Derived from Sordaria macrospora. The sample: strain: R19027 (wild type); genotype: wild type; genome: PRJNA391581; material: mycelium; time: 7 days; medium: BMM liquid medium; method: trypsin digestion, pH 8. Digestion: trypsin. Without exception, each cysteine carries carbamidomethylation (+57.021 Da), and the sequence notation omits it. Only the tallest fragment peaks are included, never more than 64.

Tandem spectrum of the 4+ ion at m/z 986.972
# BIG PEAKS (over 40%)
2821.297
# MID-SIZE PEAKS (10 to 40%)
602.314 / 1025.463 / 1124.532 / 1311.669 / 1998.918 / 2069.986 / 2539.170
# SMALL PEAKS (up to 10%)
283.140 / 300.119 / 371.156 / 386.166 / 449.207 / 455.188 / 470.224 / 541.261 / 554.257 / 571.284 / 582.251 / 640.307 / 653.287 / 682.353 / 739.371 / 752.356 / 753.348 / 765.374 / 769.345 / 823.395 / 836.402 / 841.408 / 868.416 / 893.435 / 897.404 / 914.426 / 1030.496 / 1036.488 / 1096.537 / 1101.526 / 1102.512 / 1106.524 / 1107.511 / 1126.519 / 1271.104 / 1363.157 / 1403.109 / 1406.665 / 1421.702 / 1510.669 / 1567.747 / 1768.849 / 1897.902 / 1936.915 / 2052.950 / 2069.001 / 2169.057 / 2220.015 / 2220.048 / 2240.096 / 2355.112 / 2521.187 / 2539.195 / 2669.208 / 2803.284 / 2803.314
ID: AGQEGKPNDQVPGGAPSDAVATESNQQPIAHGAYPGTAEK
How sure: 99%
PTMs: none
Calculated mass: 3943.8573 Da
Explained intensity: 52%
Species: Sordaria macrospora
Observed mass: 3943.859 Da
Annotated peaks:
- y6, 602.314
- y7, 765.374
- y9, 893.435
- y10, 1030.496
- y11, 1101.526
- y13, 1311.669
- y16^2+, 841.408
- y17, 1768.849
- y18, 1897.902
- y20, 2069.986
- y21, 2169.057
- y22, 2240.096
- y23, 2355.112
- y25, 2539.195
- b4, 386.166
- b6, 571.284
- b9, 897.404
- b9^2+, 449.207
- b10, 1025.463
- b11, 1124.532
- b15, 1406.665
- b16^2+, 752.356
- y14-H2O, 1421.702
- y20-NH3, 2052.950
- y25-H2O, 2521.187
- y29-H2O, 2803.314
- b6-NH3, 554.257
- b11-H2O, 1106.524
- b11-NH3, 1107.511
- a11, 1096.537
- int(PGGA), 283.140
- int(PSD), 300.119
- int(APSD), 371.156
- int(PNDQ), 455.188
- int(PSDAV), 470.224
- int(PSDAVA), 541.261